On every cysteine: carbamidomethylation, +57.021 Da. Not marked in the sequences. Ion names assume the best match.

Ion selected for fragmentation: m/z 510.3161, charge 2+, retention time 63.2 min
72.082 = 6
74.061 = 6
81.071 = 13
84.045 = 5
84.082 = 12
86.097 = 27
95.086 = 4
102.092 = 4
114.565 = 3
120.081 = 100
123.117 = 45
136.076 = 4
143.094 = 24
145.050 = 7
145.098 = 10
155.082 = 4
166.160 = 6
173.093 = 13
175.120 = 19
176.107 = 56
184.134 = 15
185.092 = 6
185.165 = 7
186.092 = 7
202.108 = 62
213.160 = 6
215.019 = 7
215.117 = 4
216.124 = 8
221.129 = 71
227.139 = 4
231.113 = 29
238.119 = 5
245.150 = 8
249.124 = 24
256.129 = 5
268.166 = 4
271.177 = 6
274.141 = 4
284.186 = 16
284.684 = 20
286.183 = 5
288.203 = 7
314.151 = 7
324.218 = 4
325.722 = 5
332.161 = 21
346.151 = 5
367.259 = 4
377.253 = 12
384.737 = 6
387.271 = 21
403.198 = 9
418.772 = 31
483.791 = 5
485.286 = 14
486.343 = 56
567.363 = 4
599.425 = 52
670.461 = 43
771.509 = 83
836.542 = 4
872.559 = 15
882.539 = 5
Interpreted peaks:
175.120: y1 +R
288.203: y2 +L
387.271: y3 +V
486.343: y4 +V
599.425: y5 +I
670.461: y6 +A
771.509: y7 +T
872.559: y8 +T
249.124: b2 +FT
271.177: y2-NH3
377.253: y7-H2O++
231.113: b2-H2O
332.161: b3-H2O
403.198: b4-H2O
221.129: a2
145.098: int. TA-CO
155.082: int. TA-H2O
173.093: int. TA
185.165: int. IV-CO
213.160: int. IV
256.129: int. TTA-H2O
274.141: int. TTA
72.082: imm. V
74.061: imm. T
86.097: imm. L/I
120.081: imm. F
Peptide: FTTAIVVLR [0.99]
Elemental formula: C48H82N12O12; Intensity explained: 59%; Bonds covered: 8 of 8; Source protein: ATP synthase subunit b, chloroplastic (atpF, D1J795); Residues: 113-121; Stretches of unproven order: none

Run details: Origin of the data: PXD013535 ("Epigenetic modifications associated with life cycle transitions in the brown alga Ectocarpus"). Sample organism: Ectocarpus siliculosus. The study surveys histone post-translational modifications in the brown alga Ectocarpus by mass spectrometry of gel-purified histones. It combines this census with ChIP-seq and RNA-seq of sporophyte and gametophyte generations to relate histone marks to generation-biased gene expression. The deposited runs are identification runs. Sample details: strain: Ec32; material: histones from isolated nuclei; extract: acid-extracted histones, SDS-PAGE gel band, protease digest. The protease used was trypsin. Data were collected with HCD fragmentation on Q Exactive HF-X.